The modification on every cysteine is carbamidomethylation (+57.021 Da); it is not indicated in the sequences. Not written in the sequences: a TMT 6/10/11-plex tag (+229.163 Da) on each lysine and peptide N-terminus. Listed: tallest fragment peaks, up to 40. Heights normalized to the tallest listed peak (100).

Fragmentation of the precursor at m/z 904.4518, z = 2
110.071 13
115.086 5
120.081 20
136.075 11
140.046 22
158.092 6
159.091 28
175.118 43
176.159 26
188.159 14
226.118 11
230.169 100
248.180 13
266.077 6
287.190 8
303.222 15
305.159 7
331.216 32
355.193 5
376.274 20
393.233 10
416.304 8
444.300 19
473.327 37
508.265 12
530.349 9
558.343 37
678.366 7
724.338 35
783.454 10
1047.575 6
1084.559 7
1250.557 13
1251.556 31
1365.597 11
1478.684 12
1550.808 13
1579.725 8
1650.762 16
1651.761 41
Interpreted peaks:
* 230.169 = whole tag
* 175.118 = y1
* 558.343 = b3
* 724.338 = y5
* 331.216 = b1
* 159.091 = immonium W
* 120.081 = immonium F
* 444.300 = b2
* 303.222 = a1
* 1250.557 = y9
* 508.265 = y3
* 226.118 = int. PQ
* 783.454 = b5
* 530.349 = a3
* 416.304 = a2
* 305.159 = y2-NH3
* 1084.559 = b7
* 158.092 = y1-NH3
Suggested sequence: TLNPQWDSEWFR (prob. 99%)
PTMs: only the fixed ones | Theoretical neutral mass: 1806.8892 Da | Mass error: -0.1 ppm | Matched intensity: 55% | Bond coverage: 7 of 11 | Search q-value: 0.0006 | Protein's organism: Nematostella vectensis | Neutral mass: 1806.889 Da | Order not fixed by the main ion series: P4-Q5, W6-D7, S8-E9, W10-F11

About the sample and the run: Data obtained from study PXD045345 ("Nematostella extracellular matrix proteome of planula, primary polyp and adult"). Sample origin: Nematostella vectensis. The enzyme used for digestion was trypsin. Data were collected on Q Exactive.